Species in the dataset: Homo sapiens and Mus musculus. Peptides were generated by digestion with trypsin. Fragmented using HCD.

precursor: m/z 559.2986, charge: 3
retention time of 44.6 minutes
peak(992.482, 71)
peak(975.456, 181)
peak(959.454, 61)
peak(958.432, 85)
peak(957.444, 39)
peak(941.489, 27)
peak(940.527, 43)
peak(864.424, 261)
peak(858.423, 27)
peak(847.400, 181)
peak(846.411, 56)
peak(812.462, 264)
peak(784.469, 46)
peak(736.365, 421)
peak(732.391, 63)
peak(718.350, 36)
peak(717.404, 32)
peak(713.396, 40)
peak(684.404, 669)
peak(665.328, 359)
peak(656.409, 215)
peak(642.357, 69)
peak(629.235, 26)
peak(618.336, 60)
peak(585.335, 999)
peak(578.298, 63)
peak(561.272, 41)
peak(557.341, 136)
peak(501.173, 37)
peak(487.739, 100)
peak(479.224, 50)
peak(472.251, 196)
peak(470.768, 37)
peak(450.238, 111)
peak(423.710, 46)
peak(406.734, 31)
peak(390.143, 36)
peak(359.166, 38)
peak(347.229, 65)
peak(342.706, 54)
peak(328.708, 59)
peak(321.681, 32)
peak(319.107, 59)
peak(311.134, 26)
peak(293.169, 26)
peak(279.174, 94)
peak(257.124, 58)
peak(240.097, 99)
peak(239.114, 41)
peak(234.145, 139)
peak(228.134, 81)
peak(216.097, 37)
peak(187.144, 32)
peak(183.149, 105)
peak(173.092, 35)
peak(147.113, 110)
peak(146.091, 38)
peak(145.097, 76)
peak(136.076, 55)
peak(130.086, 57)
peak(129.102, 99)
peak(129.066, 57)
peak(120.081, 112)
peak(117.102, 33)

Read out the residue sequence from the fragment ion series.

Precursor: m/z 559.2986; charge: 3+; neutral mass: 1674.874 Da.

y series, read from the C-terminus, beginning at water plus a proton (19.018):
y1 147.113: +128.095 = K
y2 234.145: +87.032 = S
y3 347.229: +113.084 = L/I
y4 450.238: +103.009 = C
y5 578.298: +128.060 = Q
y6 665.328: +87.030 = S
y7 736.365: +71.037 = A
y8 864.424: +128.059 = Q
y9 992.482: +128.058 = Q
Gap from the last y ion to MH+: 683.40 = unidentified residues

With a proton (1.007) as the starting point, the b ladder from the N-terminus reads:
b? 359.166: +358.159 = unidentified residues
b? 472.251: +113.085 = L/I
b? 585.335: +113.084 = L/I
b? 684.404: +99.069 = V
b? 812.462: +128.058 = Q
b? 940.527: +128.065 = Q

From these steps alone: [358.159 Da]LLVQQASQCLSK. L = Leu or Ile.

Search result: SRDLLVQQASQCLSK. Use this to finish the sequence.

SRD accounts for the 358.159 gap (calc. 358.160).
The whole peptide comes to 1674.872 Da, against 1674.874 measured.

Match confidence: 99%
Ion assignments: 585.34 [b5] | 684.40 [b6] | 736.37 [y7] | 665.33 [y6] | 812.46 [b7] | 864.42 [y8] | 656.41 [a6] | 472.25 [b4] | 975.46 [y9-NH3] | 847.40 [y8-NH3] | 234.15 [y2] | 557.34 [a5] | 450.24 [y4] | 147.11 [y1] | 487.74 [y9-H2O^2] | 129.10 [y1-H2O] | 228.13 [VQ internal] | 992.48 [y9] | 347.23 [y3] | 578.30 [y5] | 319.11 [SQC internal] | 257.12 [QQ internal] | 130.09 [y1-NH3] | 846.41 [y8-H2O] | 342.71 [b6^2] | 423.71 [y8-H2O^2] | 784.47 [a7] | 940.53 [b8] | 561.27 [y5-NH3] | 359.17 [b3] | 216.10 [SQ internal] | 470.77 [b8^2] | 390.14 [ASQC internal] | 718.35 [y7-H2O] | 406.73 [b7^2] | 293.17 [b5^2]